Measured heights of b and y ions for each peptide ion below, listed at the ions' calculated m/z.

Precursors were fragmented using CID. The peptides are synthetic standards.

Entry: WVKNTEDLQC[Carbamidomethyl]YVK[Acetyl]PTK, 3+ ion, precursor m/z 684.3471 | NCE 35
248.160	2	y2
258.163	6	y4++
286.155	6	b2
345.213	71	y3
379.695	1	b6++
389.229	3	y6++
414.250	2	b3
437.209	4	b7++
469.244	24	y7++
493.751	12	b8++
515.319	53	y4
528.293	2	b4
533.273	21	y8++
557.780	45	b9++
589.816	13	y9++
614.387	34	y5
629.341	15	b5
637.795	19	b10++
647.329	14	y10++
711.850	6	y11++
719.327	15	b11++
758.383	6	b6
762.374	1	y12++
768.861	31	b12++
777.451	43	y6
819.396	4	y13++
853.914	100	b13++
873.410	10	b7
883.443	23	y14++
902.440	3	b14++
932.977	1	y15++
937.481	63	y7
952.964	31	b15++
986.494	16	b8
1065.540	10	y8
1114.553	11	b9
1274.583	2	b10
1293.651	1	y10

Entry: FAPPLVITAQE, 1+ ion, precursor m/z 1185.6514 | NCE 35
561.288	1	y5
625.371	5	b6
738.455	15	b7
839.503	8	b8
910.540	24	b9
967.546	100	y9
1038.583	20	y10

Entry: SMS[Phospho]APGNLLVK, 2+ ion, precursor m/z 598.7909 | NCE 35
219.080	14	b2
246.181	4	y2
359.265	64	y3
370.737	13	y7++
386.078	5	b3
457.115	5	b4
472.349	4	y4
489.755	3	y9++
554.168	1	b5
555.275	7	y10++
586.392	4	y5
643.414	5	y6
725.232	1	b7
740.466	100	y7
811.504	13	y8
838.316	2	b8
951.401	1	b9
978.502	27	y9
1050.469	3	b10